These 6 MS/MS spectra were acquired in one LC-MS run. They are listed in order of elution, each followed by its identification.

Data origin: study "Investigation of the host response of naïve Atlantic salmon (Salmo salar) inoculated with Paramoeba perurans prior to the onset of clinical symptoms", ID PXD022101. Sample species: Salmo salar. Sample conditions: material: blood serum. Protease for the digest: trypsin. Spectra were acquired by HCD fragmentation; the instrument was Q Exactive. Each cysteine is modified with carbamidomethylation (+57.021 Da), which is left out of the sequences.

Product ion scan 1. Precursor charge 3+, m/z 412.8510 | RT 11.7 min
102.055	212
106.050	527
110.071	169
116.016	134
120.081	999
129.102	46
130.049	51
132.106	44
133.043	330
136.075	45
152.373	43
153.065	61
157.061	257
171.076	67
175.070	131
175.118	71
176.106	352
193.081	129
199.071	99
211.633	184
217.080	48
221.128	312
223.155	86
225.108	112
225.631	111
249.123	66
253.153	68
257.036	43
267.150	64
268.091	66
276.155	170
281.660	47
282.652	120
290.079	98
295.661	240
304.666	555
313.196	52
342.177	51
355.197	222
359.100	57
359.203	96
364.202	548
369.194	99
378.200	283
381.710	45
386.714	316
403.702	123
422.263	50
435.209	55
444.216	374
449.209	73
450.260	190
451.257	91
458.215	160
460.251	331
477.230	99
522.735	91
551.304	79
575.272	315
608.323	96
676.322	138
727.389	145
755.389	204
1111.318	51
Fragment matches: 120.08 [b2-NH3++]; 304.67 [b6++]; 106.05 [y1]; 133.04 [imm(C(cam))]; 378.20 [b7++]; 295.66 [b6-H2O++]; 102.06 [imm(E)]; 755.39 [b7]; 450.26 [b4]; 276.16 [b5++]; 110.07 [imm(H)]; 458.22 [b8++]; 175.07 [y2-H2O]; 193.08 [y2]; 225.63 [b4++]; 199.07 [int(ES-H2O)]; 369.19 [b7-H2O++]; 290.08 [int(CE)]; 608.32 [b6]; 522.74 [b9++]; 551.30 [b5]; 449.21 [b8-H2O++]; 267.15 [b5-H2O++]; 313.20 [b3]; 422.26 [a4]; 217.08 [int(ES)]
Best match: RVGHTGFCESS 99%
Modifications: only the fixed ones
Formula: C50H77N17O18S
Source protein: Plasma retinol-binding protein II (RETB1, B5X7C5)
Protein's organism: Salmo salar
Order not fixed by the main ion series: R1-G3

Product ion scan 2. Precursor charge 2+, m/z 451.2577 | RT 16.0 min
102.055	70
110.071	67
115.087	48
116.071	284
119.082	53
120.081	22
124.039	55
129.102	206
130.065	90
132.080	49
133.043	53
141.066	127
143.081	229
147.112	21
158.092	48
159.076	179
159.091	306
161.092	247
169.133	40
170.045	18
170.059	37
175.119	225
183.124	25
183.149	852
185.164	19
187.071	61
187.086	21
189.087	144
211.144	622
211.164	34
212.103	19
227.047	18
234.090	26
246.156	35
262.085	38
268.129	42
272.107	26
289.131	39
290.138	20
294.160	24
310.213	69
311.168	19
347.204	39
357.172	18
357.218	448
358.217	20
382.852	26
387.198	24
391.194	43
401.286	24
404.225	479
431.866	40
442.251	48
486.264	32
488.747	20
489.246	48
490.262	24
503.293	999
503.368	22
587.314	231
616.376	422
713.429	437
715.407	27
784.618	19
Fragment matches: 503.29 [y5]; 183.15 [int(PL-CO)]; 211.14 [int(PL)]; 404.23 [y4]; 357.22 [y7++]; 713.43 [y7]; 616.38 [y6]; 161.09 [a2]; 175.12 [y1]; 159.08 [int(GT)]; 189.09 [b2]; 141.07 [int(GT-H2O)]; 310.21 [int(PLV)]; 158.09 [y1-NH3]; 442.25 [precursor-H2O++]; 268.13 [b3-H2O]; 347.20 [y3]; 246.16 [y2]; 486.26 [y5-NH3]; 387.20 [y4-NH3]
Best match: STPLVGTAR 99%
Modifications: none
Formula: C38H68N12O13
Order not fixed by the main ion series: S1-T2
Another precursor seems to contribute: GEWTCKPVSER, 3+, precursor 450.21. Ions: 187.07 [b2]; 391.19 [y3]; 490.26 [y4]; 587.31 [y5]; 715.41 [y6]

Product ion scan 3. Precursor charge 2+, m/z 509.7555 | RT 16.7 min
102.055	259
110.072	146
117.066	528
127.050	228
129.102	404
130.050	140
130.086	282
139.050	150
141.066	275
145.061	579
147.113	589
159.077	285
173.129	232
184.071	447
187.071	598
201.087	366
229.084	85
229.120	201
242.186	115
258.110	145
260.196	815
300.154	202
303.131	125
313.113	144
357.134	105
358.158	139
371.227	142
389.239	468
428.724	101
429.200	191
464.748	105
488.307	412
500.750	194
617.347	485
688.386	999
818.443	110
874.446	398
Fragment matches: 688.39 [y6]; 260.20 [y2]; 187.07 [int(GE)]; 147.11 [y1]; 145.06 [b2]; 117.07 [a2]; 617.35 [y5]; 389.24 [y3]; 184.07 [b3-H2O]; 488.31 [y4]; 129.10 [y1-H2O]; 874.45 [y8]; 201.09 [int(EA)]; 159.08 [int(GE-CO)]; 130.09 [y1-NH3]; 102.06 [imm(E)]; 127.05 [b2-H2O]; 300.15 [int(AEV)]; 229.12 [int(EV)]; 500.75 [precursor-H2O++]; 429.20 [int(EAEV)]; 258.11 [int(GEA)]; 313.11 [b4-H2O]; 371.23 [y3-H2O]; 358.16 [int(EVE)]; 242.19 [y2-H2O]; 428.72 [y8-H2O++]
Best match: GSGEAEVELK 99%
Modifications: none
Formula: C42H71N11O18
Source protein: Pyruvate kinase (pk, B5DGU1)
Protein's organism: Salmo salar
Order not fixed by the main ion series: G1-S2, G3-E4

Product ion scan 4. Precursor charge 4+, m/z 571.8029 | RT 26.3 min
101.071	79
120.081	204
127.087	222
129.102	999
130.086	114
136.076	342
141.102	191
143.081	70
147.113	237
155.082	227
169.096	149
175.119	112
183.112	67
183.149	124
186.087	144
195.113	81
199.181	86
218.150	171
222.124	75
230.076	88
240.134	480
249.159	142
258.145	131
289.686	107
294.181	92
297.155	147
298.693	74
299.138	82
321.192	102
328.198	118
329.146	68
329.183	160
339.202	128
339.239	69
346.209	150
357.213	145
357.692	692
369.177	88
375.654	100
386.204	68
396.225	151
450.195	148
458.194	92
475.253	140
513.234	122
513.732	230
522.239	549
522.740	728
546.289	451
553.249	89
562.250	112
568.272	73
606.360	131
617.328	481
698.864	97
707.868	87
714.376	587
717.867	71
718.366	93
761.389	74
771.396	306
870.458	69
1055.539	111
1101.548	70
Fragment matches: 129.10 [y1-H2O]; 357.69 [y7++]; 714.38 [y7]; 617.33 [y6]; 240.13 [b2-H2O]; 546.29 [y5]; 771.40 [y8]; 147.11 [y1]; 155.08 [int(GP)]; 127.09 [int(GP-CO)]; 120.08 [imm(F)]; 141.10 [int(PA-CO)]; 218.15 [y2]; 329.18 [y3-NH3]; 396.23 [b4-H2O]; 346.21 [y3]; 169.10 [int(PA)]; 297.16 [int(GPAA)]; 357.21 [b3]; 186.09 [int(GQ)]; 475.25 [y4]; 606.36 [b6-H2O]; 258.15 [b2]; 339.20 [b3-H2O]; 328.20 [y3-H2O]; 130.09 [y1-NH3]; 1055.54 [y11]; 698.86 [b13-H2O++]; 369.18 [int(PAAE)]; 230.08 [int(ND)]; 707.87 [b13++]; 101.07 [imm(Q)]; 568.27 [int(PAAEQA)]; 1101.55 [b10]; 143.08 [int(AA)]; 870.46 [y9]; 386.20 [y8++]; 329.15 [int(AEQ)]
Best match: EKVGPLTNDFKGQVGPAAEQAK 99%
Modifications: none
Formula: C100H162N28O33
Source protein: Apolipoprotein A-I (APOA1, B5XBH3)
Protein's organism: Salmo salar
Order not fixed by the main ion series: E1-K2, G4-F10, G12-Q13

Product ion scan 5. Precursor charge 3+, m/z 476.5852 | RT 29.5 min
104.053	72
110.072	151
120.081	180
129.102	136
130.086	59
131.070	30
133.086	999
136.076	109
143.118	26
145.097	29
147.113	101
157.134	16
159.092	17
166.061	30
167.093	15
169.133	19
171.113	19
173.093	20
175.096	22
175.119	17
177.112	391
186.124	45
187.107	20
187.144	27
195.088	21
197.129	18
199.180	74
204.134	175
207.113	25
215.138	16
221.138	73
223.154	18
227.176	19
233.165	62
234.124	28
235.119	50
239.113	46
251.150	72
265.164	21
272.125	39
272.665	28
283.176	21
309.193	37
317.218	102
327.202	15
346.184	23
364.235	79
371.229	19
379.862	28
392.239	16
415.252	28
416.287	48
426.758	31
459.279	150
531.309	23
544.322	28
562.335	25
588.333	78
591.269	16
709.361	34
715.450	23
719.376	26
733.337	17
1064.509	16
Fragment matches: 204.13 [y2]; 110.07 [imm(H)]; 129.10 [y1-H2O]; 317.22 [y3]; 147.11 [y1]; 364.24 [b3]; 588.33 [y6]; 199.18 [a2]; 104.05 [imm(M)]; 130.09 [y1-NH3]; 416.29 [y4]; 186.12 [y2-H2O]; 272.13 [int(GDV)]; 544.32 [b5-H2O]; 272.67 [b5-H2O++]; 719.38 [y7]; 562.34 [b5]; 531.31 [y5]; 346.18 [b6-H2O++]; 187.11 [y2-NH3]; 227.18 [b2]; 1064.51 [y10]
Best match: LLHPTM[Oxidation]MGDVLGK 98%
Modifications: oxidation on M6
Formula: C62H106N16O18S2
Source protein: Complement C3 isoform X1 (LOC106564830, A0A1S3L7F1)
Protein's organism: Salmo salar
Order not fixed by the main ion series: P4-T5

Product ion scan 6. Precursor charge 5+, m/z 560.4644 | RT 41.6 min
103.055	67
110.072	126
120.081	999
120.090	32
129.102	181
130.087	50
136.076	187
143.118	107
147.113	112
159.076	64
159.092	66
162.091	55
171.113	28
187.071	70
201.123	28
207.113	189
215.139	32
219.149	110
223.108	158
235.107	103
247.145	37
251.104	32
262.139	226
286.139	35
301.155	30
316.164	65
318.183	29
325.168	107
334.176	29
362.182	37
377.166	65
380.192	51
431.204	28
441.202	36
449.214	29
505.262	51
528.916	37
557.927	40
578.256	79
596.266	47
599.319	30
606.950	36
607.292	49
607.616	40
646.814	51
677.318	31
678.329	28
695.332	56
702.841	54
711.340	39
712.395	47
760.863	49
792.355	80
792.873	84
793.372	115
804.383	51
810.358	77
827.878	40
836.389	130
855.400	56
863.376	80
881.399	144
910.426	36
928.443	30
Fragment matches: 120.08 [imm(F)]; 262.14 [y2]; 207.11 [int(FS-CO)]; 136.08 [imm(Y)]; 129.10 [y1-H2O]; 223.11 [int(SY-CO)]; 881.40 [b8]; 836.39 [y13++]; 110.07 [imm(H)]; 793.37 [y12++ 13C]; 147.11 [y1]; 219.15 [int(VF-CO)]; 143.12 [int(AV-CO)]; 235.11 [int(FS)]; 792.87 [y12++]; 792.36 [b7-H2O]; 578.26 [b5-H2O]; 810.36 [b7]; 187.07 [int(DA)]; 377.17 [y3]; 316.16 [int(VFS-H2O)]; 159.08 [int(DA-CO)]; 695.33 [b6]; 380.19 [b3]; 646.81 [y10++]; 804.38 [y13-CH4SO++]; 505.26 [y4]; 130.09 [y1-NH3]; 596.27 [b5]; 827.88 [y13-NH3++]; 557.93 [y13+++]; 711.34 [y11++]; 362.18 [b3-H2O]; 528.92 [y12+++]; 247.15 [int(VF)]; 441.20 [b8++]; 606.95 [y14+++]; 910.43 [y7-H2O]; 286.14 [int(VDA)]; 251.10 [int(SY)]; 215.14 [a2]; 677.32 [b6-H2O]; 928.44 [y7]; 318.18 [int(AVF)]; 449.21 [b4-H2O]; 334.18 [int(VFS)]; 171.11 [int(AV)]
Best match: ELHSEVDAVFSYENHLYM[Oxidation]IKDDK 99%
Modifications: oxidation on M18
Formula: C124H184N30O42S
Source protein: Hemopexin (hpxa, A0A1S3PQV6)
Protein's organism: Salmo salar
Order not fixed by the main ion series: E1-H3, S4-E5, N14-L16, Y17-I19